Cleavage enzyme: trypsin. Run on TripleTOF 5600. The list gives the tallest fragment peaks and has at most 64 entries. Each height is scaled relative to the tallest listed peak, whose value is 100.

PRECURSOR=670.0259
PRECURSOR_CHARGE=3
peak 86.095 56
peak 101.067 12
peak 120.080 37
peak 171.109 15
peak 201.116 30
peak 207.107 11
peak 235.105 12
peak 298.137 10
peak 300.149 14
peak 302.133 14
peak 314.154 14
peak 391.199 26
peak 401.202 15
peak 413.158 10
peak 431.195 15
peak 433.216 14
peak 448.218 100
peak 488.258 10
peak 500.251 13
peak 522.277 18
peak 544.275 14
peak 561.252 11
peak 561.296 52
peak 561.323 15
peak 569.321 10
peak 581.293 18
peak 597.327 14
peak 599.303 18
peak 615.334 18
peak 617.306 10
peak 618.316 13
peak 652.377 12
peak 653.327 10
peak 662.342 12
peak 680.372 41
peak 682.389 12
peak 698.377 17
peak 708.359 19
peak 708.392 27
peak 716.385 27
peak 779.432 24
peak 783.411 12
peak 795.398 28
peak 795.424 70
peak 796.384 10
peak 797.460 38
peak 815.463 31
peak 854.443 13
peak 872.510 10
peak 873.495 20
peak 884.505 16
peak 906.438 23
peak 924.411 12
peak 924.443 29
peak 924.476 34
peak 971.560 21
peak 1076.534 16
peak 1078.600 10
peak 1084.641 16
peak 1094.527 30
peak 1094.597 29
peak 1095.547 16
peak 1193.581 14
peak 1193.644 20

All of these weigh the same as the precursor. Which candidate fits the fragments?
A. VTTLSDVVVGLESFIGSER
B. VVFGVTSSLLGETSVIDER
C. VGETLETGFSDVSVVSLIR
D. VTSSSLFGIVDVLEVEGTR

Result: A, VTTLSDVVVGLESFIGSER. Matched b and y ion counts: 11 for A, 0 for B, 0 for C and 2 for D.

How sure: secure, 99%
Ions assigned: {"y3": 391.199, "y4": 448.218, "y5": 561.296, "y6": 708.359, "y7": 795.398, "y8": 924.443, "y10": 1094.527, "b6": 617.306, "b7": 716.385, "b8": 815.463, "b11": 1084.641, "y4-NH3": 431.195, "y5-NH3": 544.275, "y8-H2O": 906.438, "y10-H2O": 1076.534, "b6-H2O": 599.303, "b7-H2O": 698.377, "SDV internal": 302.133, "SDVV internal": 401.202, "imm(L/I)": 86.095, "imm(F)": 120.080}